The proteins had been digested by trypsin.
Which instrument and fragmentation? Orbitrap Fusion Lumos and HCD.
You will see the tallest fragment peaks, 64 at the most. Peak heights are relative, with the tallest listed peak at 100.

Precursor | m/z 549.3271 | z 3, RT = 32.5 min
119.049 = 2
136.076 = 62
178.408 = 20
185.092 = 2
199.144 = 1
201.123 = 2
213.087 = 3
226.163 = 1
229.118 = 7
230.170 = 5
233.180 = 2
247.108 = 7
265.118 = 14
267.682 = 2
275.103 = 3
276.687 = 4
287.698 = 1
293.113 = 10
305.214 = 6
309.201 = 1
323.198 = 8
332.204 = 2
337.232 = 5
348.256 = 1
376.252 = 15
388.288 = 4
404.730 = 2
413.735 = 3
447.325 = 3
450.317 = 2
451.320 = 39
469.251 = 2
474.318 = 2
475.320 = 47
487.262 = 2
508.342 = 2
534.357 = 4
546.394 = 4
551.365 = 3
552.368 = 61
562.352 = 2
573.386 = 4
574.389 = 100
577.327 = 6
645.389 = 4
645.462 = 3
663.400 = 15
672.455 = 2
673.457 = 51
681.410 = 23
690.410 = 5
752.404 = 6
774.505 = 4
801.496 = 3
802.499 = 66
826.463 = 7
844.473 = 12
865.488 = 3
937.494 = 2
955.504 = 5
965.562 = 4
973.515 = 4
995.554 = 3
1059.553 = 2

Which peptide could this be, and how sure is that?
(+304.21)-AVVVEYETK(+304.21) - 99%

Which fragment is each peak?
imm(Y) (136.076), internal-VV (199.144), internal-VE-CO (201.123), y1++ (226.163), internal-VE (229.118), internal-EY-CO (265.118), y2-H2O++ (267.682), internal-EY-H2O (275.103), y2++ (276.687), internal-EY (293.113), intact tag (305.214), y3-H2O++ (332.204), a1 (348.256), b1 (376.252), y4-H2O++ (413.735), a2 (447.325), y1 (451.320), b2 (475.320), y5++ (487.262), y2-H2O (534.357), a3 (546.394), y2 (552.368), b3 (574.389), y7-H2O++ (577.327), a4 (645.462), y3-H2O (663.400), b4 (673.457), y3 (681.410), a5 (774.505), b5 (802.499), y4-H2O (826.463), y4 (844.473), y5-H2O (955.504), b6 (965.562), y5 (973.515)